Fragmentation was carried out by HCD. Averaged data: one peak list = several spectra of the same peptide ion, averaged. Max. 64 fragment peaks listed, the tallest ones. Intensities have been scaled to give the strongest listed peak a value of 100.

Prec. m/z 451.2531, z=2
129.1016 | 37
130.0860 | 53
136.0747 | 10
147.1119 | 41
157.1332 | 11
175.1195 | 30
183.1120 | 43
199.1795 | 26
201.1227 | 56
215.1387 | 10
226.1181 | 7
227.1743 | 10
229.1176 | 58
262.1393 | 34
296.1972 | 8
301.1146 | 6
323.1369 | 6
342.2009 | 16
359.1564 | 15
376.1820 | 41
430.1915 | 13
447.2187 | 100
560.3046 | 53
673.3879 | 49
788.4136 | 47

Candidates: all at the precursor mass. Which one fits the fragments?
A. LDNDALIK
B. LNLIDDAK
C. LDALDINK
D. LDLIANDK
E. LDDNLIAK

D, sequence LDLIANDK. Ion types: b and y; matched: 4 for A, 2 for B, 4 for C, 9 for D and 4 for E.

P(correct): 99%
Fragment annotation: y4 447.22 | b2 229.12 | a2 201.12 | y1-17 130.09 | y5 560.30 | y6 673.39 | y7 788.41 | y1 147.11 | y3 376.18 | y1-18 129.10 | y2 262.14 | int(LI-28) 199.18 | b3 342.20 | y3-17 359.16 | y4-17 430.19 | int(LI) 227.17 | int(AND) 301.11